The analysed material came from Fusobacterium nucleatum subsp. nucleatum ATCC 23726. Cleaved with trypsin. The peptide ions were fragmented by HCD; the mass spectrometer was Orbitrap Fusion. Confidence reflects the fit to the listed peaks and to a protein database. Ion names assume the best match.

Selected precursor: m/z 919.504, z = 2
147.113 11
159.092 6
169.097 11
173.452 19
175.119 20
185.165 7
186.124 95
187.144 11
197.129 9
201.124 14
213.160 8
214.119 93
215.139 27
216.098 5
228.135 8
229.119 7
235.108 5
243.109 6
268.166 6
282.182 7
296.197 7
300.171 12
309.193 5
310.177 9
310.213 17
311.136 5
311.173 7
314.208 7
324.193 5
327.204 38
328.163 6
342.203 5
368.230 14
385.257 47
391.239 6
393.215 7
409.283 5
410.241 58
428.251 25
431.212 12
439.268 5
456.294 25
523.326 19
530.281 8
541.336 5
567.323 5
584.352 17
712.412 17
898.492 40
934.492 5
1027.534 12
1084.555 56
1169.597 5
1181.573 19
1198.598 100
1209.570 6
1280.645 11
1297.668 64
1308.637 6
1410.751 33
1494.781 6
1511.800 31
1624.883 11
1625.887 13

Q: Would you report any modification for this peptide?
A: Nope.

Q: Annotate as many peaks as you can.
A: 159.092 imm. W; 169.097 int. AP; 175.119 y1; 185.165 int. VL-CO; 186.124 a2; 187.144 int. LT-CO; 197.129 int. LT-H2O; 213.160 int. VL; 214.119 b2; 215.139 int. LT; 282.182 int. API; 296.197 int. VLT-H2O; 309.193 b3-H2O; 310.177 b3-NH3; 314.208 int. VLT; 327.204 b3; 328.163 int. QQA; 368.230 y3-NH3; 385.257 y3; 410.241 b4-H2O; 428.251 b4; 439.268 y4-NH3; 456.294 y4; 523.326 b5-H2O; 541.336 b5; 567.323 y5-NH3; 584.352 y5; 712.412 y6; 898.492 y7; 1027.534 y8; 1084.555 y9; 1181.573 y10-NH3; 1198.598 y10; 1280.645 y11-NH3; 1297.668 y11; 1410.751 y12; 1494.781 y13-NH3; 1511.800 y13; 1624.883 y14; 1625.887 y14 isotope

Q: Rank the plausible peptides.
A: NVLTLVNGEWQQAPIR (high, 99%)

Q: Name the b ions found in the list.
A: b2, b3, b4 and b5.

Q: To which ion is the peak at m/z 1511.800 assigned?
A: The m/z 1511.800 peak is y13, meaning the last 13 residues (TLVNGEWQQAPIR), charge 1+.